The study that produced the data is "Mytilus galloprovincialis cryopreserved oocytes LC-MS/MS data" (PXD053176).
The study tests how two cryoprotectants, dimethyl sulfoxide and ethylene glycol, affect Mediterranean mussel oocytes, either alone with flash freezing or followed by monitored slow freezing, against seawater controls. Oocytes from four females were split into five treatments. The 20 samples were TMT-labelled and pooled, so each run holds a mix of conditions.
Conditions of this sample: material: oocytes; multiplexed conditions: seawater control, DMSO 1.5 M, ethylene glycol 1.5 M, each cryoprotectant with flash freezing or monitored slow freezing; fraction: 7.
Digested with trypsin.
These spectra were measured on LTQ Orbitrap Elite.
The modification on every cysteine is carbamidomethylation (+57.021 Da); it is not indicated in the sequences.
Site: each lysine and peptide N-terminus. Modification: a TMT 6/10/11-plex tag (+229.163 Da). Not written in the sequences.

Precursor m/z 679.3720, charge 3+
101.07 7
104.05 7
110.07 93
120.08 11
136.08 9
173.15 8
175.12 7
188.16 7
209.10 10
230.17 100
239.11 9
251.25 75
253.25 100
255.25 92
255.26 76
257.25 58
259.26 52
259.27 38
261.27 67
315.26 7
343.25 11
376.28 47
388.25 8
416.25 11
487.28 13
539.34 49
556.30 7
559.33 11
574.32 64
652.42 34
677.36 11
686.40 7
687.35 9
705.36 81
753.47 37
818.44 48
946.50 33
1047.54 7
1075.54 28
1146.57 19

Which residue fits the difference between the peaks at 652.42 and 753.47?
Gap: 101.05 | Match: threonine (T) | Residue mass: 101.05

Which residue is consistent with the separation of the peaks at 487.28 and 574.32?
For a gap of 87.04, the match is serine (S), with residue mass 87.03.

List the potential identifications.
WASMLQEAHTLYK
Probability correct: 99%

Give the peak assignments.
101.07 → Q immonium
104.05 → M immonium
110.07 → H immonium
136.08 → Y immonium
209.10 → int. AH
230.17 → intact tag
239.11 → int. HT
376.28 → y1
388.25 → a1
416.25 → b1
487.28 → b2
539.34 → y2
556.30 → b3-H2O
574.32 → b3
652.42 → y3
677.36 → a4
687.35 → b4-H2O
705.36 → b4
753.47 → y4
818.44 → b5
946.50 → b6
1047.54 → a7
1075.54 → b7

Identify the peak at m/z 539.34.
That's y2 at m/z 539.34, in other words the last 2 residues (YK), charge 1+.